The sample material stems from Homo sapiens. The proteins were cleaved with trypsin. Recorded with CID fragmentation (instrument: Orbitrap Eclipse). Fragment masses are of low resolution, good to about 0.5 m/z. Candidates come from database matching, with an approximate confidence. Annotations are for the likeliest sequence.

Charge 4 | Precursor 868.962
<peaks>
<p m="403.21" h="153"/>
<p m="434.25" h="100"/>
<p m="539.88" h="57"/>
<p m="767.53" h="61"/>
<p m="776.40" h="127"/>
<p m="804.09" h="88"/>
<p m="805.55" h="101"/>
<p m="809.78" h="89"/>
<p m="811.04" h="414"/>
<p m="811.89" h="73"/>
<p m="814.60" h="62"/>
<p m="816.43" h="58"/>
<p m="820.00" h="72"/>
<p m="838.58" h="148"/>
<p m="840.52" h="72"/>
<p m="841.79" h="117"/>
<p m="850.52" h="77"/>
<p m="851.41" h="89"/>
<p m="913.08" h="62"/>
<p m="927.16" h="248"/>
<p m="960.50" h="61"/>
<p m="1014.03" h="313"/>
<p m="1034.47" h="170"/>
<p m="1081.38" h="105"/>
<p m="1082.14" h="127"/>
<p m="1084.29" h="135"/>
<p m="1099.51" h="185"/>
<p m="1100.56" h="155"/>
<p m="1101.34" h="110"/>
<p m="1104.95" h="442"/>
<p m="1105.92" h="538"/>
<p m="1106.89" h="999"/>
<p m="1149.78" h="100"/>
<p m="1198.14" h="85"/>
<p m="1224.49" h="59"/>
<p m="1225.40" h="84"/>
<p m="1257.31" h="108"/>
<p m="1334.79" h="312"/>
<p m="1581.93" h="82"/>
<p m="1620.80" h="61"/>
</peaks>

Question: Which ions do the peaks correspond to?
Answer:
m/z 403.21: y(4)++
m/z 434.25: b(1)
m/z 539.88: y(7)++
m/z 776.40: b(4)
m/z 805.55: y(4)
m/z 809.78: y(16)+++
m/z 811.04: y(12)++
m/z 838.58: y(17)+++
m/z 927.16: b(11)++
m/z 960.50: b(6)
m/z 1014.03: y(22)+++
m/z 1034.47: b(20)+++
m/z 1084.29: y(14)++
m/z 1149.78: y(15)++
m/z 1198.14: b(16)++
m/z 1257.31: y(17)++
m/z 1334.79: b(19)++
m/z 1620.80: y(12)

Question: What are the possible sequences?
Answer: [+304.2071]-EPMNLASQMNK[+304.2071]PGMQESADK[+304.2071]PTR (near certain)

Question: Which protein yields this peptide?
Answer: Protein SCAI (SCAI, Q8N9R8), residues 307 to 329.